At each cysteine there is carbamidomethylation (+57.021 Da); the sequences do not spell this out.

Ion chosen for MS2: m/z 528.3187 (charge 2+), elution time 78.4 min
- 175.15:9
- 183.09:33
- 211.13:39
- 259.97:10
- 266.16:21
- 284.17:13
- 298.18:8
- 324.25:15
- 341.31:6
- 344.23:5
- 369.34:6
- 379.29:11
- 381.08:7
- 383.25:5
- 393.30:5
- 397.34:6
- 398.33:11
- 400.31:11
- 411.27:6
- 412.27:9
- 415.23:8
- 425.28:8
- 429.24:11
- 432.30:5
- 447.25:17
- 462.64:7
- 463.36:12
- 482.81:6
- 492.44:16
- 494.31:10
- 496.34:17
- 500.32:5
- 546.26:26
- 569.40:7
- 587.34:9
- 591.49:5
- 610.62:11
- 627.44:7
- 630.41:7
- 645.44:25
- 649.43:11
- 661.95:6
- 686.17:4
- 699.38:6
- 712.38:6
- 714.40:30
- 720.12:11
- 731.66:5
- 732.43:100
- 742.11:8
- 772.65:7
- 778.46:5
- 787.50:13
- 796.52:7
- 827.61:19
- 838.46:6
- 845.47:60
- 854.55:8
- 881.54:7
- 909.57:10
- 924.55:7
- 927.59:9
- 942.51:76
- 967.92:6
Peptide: IPLSVVYHK
ID confidence: 0.99
Modifications: none
Chemical formula: C51H82N12O12
Explained intensity: 54%
Backbone bonds with an ion: 8 of 8
Observed mass: 1054.623 Da
Fragment ions:
- 175.15:9 (none)
- 183.09:33 (a2)
- 211.13:39 (b2)
- 259.97:10 (none)
- 266.16:21 (y2-H2O)
- 284.17:13 (y2)
- 298.18:8 (none)
- 324.25:15 (b3)
- 341.31:6 (none)
- 344.23:5 (none)
- 369.34:6 (none)
- 379.29:11 (none)
- 381.08:7 (none)
- 383.25:5 (a4)
- 393.30:5 (b4-H2O)
- 397.34:6 (none)
- 398.33:11 (none)
- 400.31:11 (none)
- 411.27:6 (b4)
- 412.27:9 (none)
- 415.23:8 (none)
- 425.28:8 (none)
- 429.24:11 (y3-H2O)
- 432.30:5 (none)
- 447.25:17 (y3)
- 462.64:7 (none)
- 463.36:12 (none)
- 482.81:6 (none)
- 492.44:16 (none)
- 494.31:10 (none)
- 496.34:17 (none)
- 500.32:5 (none)
- 546.26:26 (y4)
- 569.40:7 (none)
- 587.34:9 (none)
- 591.49:5 (b6-H2O)
- 610.62:11 (none)
- 627.44:7 (none)
- 630.41:7 (none)
- 645.44:25 (y5)
- 649.43:11 (none)
- 661.95:6 (none)
- 686.17:4 (none)
- 699.38:6 (none)
- 712.38:6 (none)
- 714.40:30 (none)
- 720.12:11 (none)
- 731.66:5 (none)
- 732.43:100 (y6)
- 742.11:8 (none)
- 772.65:7 (none)
- 778.46:5 (none)
- 787.50:13 (none)
- 796.52:7 (none)
- 827.61:19 (none)
- 838.46:6 (none)
- 845.47:60 (y7)
- 854.55:8 (none)
- 881.54:7 (a8)
- 909.57:10 (b8)
- 924.55:7 (y8-H2O)
- 927.59:9 (none)
- 942.51:76 (y8)
- 967.92:6 (none)

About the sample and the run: Sample: Leishmania donovani. Experimental condition: strain: HU3; material: promastigote cells; time: mid-logarithmic growth phase; medium: RPMI with 10% fetal bovine serum and hemin. The protein sample was treated with trypsin for digestion. The instrument used was LTQ Orbitrap Velos. Low-resolution MS/MS; allow 0.5 m/z on fragment masses.